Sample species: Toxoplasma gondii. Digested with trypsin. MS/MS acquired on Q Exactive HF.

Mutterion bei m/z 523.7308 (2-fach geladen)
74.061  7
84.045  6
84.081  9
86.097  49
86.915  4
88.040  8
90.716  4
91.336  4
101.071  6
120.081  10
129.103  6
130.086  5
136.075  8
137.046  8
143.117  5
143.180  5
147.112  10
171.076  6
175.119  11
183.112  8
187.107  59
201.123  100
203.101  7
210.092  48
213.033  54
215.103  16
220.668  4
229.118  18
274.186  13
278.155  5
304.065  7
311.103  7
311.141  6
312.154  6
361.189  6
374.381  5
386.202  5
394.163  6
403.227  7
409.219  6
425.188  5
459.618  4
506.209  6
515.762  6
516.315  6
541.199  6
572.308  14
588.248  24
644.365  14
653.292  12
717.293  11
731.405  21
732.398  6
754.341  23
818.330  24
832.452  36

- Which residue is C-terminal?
  K, that is, lysine.

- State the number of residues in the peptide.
  It has 8 residues.

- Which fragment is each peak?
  [(74.061, "immonium T"), (84.045, "immonium E-H2O"), (84.081, "immonium K-NH3"), (86.097, "immonium L/I"), (88.040, "a1"), (129.103, "y1-H2O"), (130.086, "y1-NH3"), (136.075, "immonium Y"), (147.112, "y1"), (201.123, "a2"), (229.118, "b2"), (278.155, "y2"), (312.154, "b3-H2O"), (361.189, "y3-CH4SO"), (394.163, "internal TEY"), (425.188, "y3"), (541.199, "internal TEYM[Oxidation]"), (588.248, "y4"), (653.292, "y5-CH4SO"), (717.293, "y5"), (754.341, "y6-CH4SO")]

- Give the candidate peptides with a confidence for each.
  DLTEYM[Oxidation]MK
Confidence in the match: 85%
Alternative assignments: DLTEYMM[Oxidation]K 10%

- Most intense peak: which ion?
  m/z 201.123 is assigned as a2, that is, the first 2 residues (DL), charge 1+, minus CO.